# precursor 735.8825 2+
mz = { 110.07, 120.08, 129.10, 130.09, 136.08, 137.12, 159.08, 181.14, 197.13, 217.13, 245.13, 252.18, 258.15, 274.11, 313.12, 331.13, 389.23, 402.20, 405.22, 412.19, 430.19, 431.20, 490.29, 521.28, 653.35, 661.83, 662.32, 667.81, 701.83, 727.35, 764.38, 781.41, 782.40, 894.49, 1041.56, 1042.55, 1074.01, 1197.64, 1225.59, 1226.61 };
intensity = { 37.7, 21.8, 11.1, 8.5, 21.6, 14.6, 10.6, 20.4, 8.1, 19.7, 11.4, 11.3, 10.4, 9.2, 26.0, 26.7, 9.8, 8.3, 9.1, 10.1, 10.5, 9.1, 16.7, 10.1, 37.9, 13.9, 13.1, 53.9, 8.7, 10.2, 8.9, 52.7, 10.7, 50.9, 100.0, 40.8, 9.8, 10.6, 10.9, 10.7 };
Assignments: {"181.14": "y1+ +R[Label:13C(6)]", "252.18": "y2+ +A", "389.23": "y3+ +H", "490.29": "y4+ +T", "653.35": "y5+ +Y", "781.41": "y6+ +Q", "894.49": "y7+ +L", "1041.56": "y8+ +F", "521.28": "y8++", "1197.64": "y10+ +GV", "274.11": "b3+ +GDT", "331.13": "b4+ +G", "430.19": "b5+ +V", "764.38": "y6-NH3+", "313.12": "b4-H2O+", "412.19": "b5-H2O+", "402.20": "a5+", "727.35": "prec-NH3++", "159.08": "internal TG", "258.15": "internal TGV", "405.22": "internal LQY", "110.07": "imm(H)", "120.08": "imm(F)", "136.08": "imm(Y)"}
Best match: GDTGVFLQYTHAR[Label:13C(6)]
Estimated probability: 0.90
Modified residues: a heavy SILAC label on R13; Formula: C59[13C]6H97N19O20; Monoisotopic mass: 1469.7359 Da; Share of listed intensity explained: 68%; Bond coverage: 10 of 12; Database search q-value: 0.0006; Source protein: Probable arginine--tRNA ligase, mitochondrial (RARS2, Q5T160); Protein positions: 457-469; Protein's organism: Homo sapiens; Order taken from the database: G1-T3

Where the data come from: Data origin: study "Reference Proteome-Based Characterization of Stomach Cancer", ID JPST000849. Sample from Homo sapiens. Gastric cancer cell lysates mixed with a heavy SILAC-labelled reference proteome, digested, peptides fractionated, and fractions analysed by LC-MS/MS on a Q Exactive. The sample: strain: SNU-16; material: cells; health: stomach cancer; fraction: fraction 6. Peptides were produced with trypsin as the protease. Fragment spectra were generated by HCD and measured on Q Exactive.